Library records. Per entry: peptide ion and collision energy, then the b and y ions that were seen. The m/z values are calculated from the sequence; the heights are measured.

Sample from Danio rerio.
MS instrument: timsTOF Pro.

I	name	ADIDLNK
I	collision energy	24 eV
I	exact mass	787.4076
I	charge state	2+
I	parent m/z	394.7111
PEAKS
m/z: 261.156 | I: 41.7 = y2
m/z: 300.155 | I: 26.5 = b3
m/z: 374.240 | I: 58.3 = y3
m/z: 415.182 | I: 33.1 = b4
m/z: 489.267 | I: 100.0 = y4
m/z: 602.351 | I: 62.9 = y5
m/z: 717.378 | I: 29.8 = y6

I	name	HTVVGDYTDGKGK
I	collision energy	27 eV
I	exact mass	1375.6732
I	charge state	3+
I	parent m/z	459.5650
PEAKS
m/z: 204.134 | I: 71.8 = y2
m/z: 239.114 | I: 100.0 = b2
m/z: 338.182 | I: 29.5 = b3
m/z: 389.251 | I: 78.2 = y4
m/z: 437.251 | I: 38.5 = b4
m/z: 494.272 | I: 26.9 = b5
m/z: 504.278 | I: 48.7 = y5
m/z: 605.325 | I: 25.6 = y6
m/z: 609.299 | I: 44.9 = b6
m/z: 768.389 | I: 44.9 = y7
m/z: 772.362 | I: 11.5 = b7
m/z: 940.437 | I: 46.1 = y9

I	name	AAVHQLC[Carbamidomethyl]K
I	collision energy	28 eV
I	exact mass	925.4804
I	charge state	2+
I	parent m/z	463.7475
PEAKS
m/z: 307.143 | I: 35.7 = y2
m/z: 379.209 | I: 48.2 = b4
m/z: 420.228 | I: 44.8 = y3
m/z: 507.267 | I: 82.5 = b5
m/z: 548.286 | I: 100.0 = y4
m/z: 620.352 | I: 60.2 = b6
m/z: 685.345 | I: 49.0 = y5
m/z: 780.382 | I: 7.7 = b7
m/z: 784.413 | I: 11.2 = y6
m/z: 855.451 | I: 20.3 = y7

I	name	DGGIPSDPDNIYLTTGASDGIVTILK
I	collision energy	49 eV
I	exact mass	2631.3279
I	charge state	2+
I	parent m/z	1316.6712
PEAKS
m/z: 373.281 | I: 17.3 = y3
m/z: 474.329 | I: 100.0 = y4
m/z: 527.246 | I: 75.0 = b6
m/z: 686.481 | I: 51.9 = y6
m/z: 739.326 | I: 67.3 = b8
m/z: 854.353 | I: 61.5 = b9
m/z: 1073.620 | I: 23.1 = y11
m/z: 1081.480 | I: 19.2 = b11
m/z: 1275.715 | I: 76.9 = y13